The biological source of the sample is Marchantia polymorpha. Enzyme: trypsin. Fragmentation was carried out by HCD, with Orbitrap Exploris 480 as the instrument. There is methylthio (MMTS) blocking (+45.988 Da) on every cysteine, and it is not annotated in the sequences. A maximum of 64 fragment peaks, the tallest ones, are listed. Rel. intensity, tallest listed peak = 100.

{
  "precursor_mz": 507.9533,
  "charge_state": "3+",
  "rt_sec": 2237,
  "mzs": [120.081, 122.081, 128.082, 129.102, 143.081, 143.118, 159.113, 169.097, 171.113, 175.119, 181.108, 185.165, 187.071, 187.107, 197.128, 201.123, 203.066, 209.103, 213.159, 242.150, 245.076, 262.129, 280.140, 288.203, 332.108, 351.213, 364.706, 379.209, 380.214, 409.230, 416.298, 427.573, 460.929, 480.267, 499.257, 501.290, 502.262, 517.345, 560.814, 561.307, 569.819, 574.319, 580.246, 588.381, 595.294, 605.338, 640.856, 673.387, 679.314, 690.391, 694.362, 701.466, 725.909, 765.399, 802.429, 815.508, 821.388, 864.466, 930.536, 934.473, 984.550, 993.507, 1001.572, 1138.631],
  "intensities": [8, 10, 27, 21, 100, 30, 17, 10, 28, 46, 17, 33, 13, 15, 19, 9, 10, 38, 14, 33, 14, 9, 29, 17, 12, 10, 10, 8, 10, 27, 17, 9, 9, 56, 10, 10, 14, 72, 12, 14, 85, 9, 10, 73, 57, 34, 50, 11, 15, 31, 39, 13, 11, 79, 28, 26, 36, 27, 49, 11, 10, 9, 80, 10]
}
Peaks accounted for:
y(1): 175.119
y(2): 288.203
y(3): 416.298
y(4): 517.345
y(5): 588.381
y(6): 701.466
y(7): 815.508
y(8): 930.536
y(9): 1001.572
y(9)(2+): 501.290
y(10): 1138.631
y(10)(2+): 569.819
y(11)(2+): 605.338
y(12)(2+): 640.856
y(12)(3+): 427.573
y(13)(2+): 690.391
y(14)(2+): 725.909
b(2): 143.081
b(3): 242.150
b(9): 821.388
b(10): 934.473
y(9)-17: 984.550
y(10)-18(2+): 560.814
y(10)-17(2+): 561.307
internal AV-28: 143.118
internal AV: 171.113
internal AH-28: 181.108
internal AD: 187.071
internal AH: 209.103
internal AAH: 280.140
internal VAAH: 379.209
Matches: {"AAVAAHADNLATKIR": 0.99}
Formula: C65H112N22O20
Share of listed intensity explained: 61%
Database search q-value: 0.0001
Protein: Dihydrolipoyl dehydrogenase (AXG93_369s1030, A0A176VSI1)
Protein positions: 172-186
Observed mass: 1520.838 Da
Order taken from the database: none
Further peaks fit a co-eluting peptide: AAADSDEVAVDAPHR (3+, m/z 508.57): y(3) 409.230, y(4) 480.267, y(5) 595.294, y(6) 694.362, y(7) 765.399, y(8) 864.466, y(9) 993.507